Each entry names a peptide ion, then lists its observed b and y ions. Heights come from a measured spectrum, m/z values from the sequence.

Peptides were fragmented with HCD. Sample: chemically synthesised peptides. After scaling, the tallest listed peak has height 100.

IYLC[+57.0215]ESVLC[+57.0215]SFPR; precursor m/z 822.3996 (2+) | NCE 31
277.155; 100 = b2
1254.561; 98 = y10
965.487; 93 = y8
1094.530; 76 = y9
779.387; 74 = y6
1367.645; 55 = y11
666.303; 54 = y5
878.455; 33 = y7
272.172; 27 = y2
506.272; 23 = y4
390.239; 16 = b3
419.240; 13 = y3
175.119; 7 = y1
627.784; 7 = y10++
684.326; 6 = y11++
679.312; 6 = b5
1530.708; 2 = y12
550.269; 2 = b4

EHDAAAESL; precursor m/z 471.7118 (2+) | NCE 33
219.134; 100 = y2
132.102; 78 = y1
595.247; 78 = b6
524.210; 71 = b5
724.290; 44 = b7
453.173; 38 = b4
267.109; 33 = b2
382.136; 31 = b3
811.322; 12 = b8
110.071; 7 = imm(H)
348.177; 1 = y3
298.127; 1 = b6++
362.648; 1 = b7++
406.164; 1 = b8++

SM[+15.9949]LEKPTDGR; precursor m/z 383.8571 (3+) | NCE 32
545.268; 100 = y5
232.140; 55 = y2
448.215; 21 = y4
347.167; 17 = y3
673.363; 16 = y6
273.138; 16 = y5++
235.075; 15 = b2
337.185; 14 = y6++
802.405; 6 = y7
458.248; 5 = y8++
175.119; 5 = y1
803.397; 3 = b7
531.766; 2 = y9++
401.706; 2 = y7++

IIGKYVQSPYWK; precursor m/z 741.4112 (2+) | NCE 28
1070.531; 100 = y8
628.327; 99 = y10++
1255.647; 69 = y10
907.467; 56 = y7
593.308; 43 = y4
680.340; 40 = y5
684.869; 38 = y11++
808.399; 37 = y6
227.175; 36 = b2
333.192; 34 = y2
575.355; 24 = b5
147.113; 23 = y1
674.424; 21 = b6
599.816; 19 = y9++
889.514; 15 = b8
1149.630; 15 = b10
412.292; 14 = b4
802.482; 11 = b7
284.197; 6 = b3
496.255; 6 = y3
1335.710; 3 = b11
1198.625; 3 = y9
668.358; 3 = b11++
1368.731; 2 = y11

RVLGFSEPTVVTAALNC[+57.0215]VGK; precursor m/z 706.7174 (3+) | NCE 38
789.425; 100 = b7
987.526; 38 = b9
933.482; 28 = y9
577.276; 28 = y5
1086.594; 26 = b10
690.360; 22 = y6
832.435; 21 = y8
463.233; 21 = y4
660.383; 19 = b6
204.134; 18 = y2
147.113; 14 = y1
573.351; 14 = b5
303.203; 11 = y3
1032.551; 10 = y10
494.267; 7 = b9++
1185.663; 4 = b11
426.282; 3 = b4
256.177; 2 = b2

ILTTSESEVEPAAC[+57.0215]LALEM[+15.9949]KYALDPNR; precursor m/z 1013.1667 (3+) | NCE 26
1089.531; 100 = b10
386.215; 100 = y3
974.985; 90 = y17++
1039.506; 79 = y18++
1197.077; 78 = y21++
1089.040; 66 = y19++
227.175; 61 = b2
1406.162; 38 = y25++
1261.599; 27 = y22++
1355.639; 25 = y24++
1305.115; 25 = y23++
1252.599; 20 = y10
328.223; 18 = b3
175.119; 16 = y1
848.426; 13 = y7
685.363; 13 = y6